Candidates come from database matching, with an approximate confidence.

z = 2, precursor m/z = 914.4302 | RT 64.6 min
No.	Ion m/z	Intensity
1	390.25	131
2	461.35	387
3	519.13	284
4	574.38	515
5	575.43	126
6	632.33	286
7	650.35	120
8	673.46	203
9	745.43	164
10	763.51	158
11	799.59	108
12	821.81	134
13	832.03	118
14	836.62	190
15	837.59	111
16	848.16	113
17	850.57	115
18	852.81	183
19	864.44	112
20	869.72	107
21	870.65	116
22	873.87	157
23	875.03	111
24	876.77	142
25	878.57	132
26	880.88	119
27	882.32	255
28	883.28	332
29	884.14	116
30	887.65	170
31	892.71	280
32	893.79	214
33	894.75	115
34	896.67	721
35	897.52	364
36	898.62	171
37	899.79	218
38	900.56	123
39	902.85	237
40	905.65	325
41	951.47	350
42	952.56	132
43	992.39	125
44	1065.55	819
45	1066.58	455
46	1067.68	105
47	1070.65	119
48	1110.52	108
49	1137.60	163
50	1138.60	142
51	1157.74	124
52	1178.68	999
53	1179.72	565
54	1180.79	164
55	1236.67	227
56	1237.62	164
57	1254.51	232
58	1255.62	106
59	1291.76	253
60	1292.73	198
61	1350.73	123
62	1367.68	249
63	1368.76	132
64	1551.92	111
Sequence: EM(+15.99)MEILNDYVIGQEK
Confidence: 75%
Close rivals: EMM(+15.99)EILNDYVIGQEK (25%)
From protein: ATP-dependent Clp protease ATP-binding subunit ClpX (clpX, Q180E8)
Protein positions: 65-79
Neutral mass: 1826.846 Da
Identified fragments for the first candidate: 1178.68 [y10]; 1065.55 [y9]; 1179.72 [y10 isotope]; 574.38 [y5]; 1066.58 [y9 isotope]; 461.35 [y4]; 951.47 [y8]; 905.65 [p-H2O++]; 632.33 [b5-H2O]; 519.13 [b4-H2O]; 1291.76 [y11]; 1367.68 [b11]; 1254.51 [b10]; 1236.67 [b10-H2O]; 673.46 [y6]; 1292.73 [y11 isotope]; 836.62 [y7]; 1237.62 [b10-H2O isotope]; 745.43 [b6-H2O]; 1137.60 [b9-H2O]; 763.51 [b6]; 1138.60 [b9-H2O isotope]; 1368.76 [b11 isotope]; 952.56 [y8 isotope]; 390.25 [b3-H2O]; 575.43 [y5 isotope]; 992.39 [b8]; 1350.73 [b11-NH3]; 650.35 [b5]; 837.59 [y7 isotope]; 1551.92 [y13]; 1255.62 [b10 isotope]

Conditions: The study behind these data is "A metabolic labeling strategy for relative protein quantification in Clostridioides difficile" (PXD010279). The sample analysed here came from Clostridioides difficile 630. The study establishes 15N metabolic labeling for relative protein quantification in Clostridioides difficile 630Δerm. Cytosolic proteomes of cells grown in complex medium (BHI) and two minimal media (CDMM, CDCM), harvested in late exponential and early stationary phase in biological triplicates, were spiked with a 15N-labelled heavy standard and compared with label-free quantification (NSAF, LFQ). The sample: strain: 630Δerm; material: cells; extract: cytosolic protein fraction; medium: brain heart infusion (BHI) complex medium; time: late exponential phase; internal standard: 15N-labelled cells grown on 15N-CDCM. The enzyme used for digestion was trypsin. For these measurements the instrument was LTQ Orbitrap Velos and fragmentation was done by CID. The fragment scans are low resolution (about ±0.5 m/z).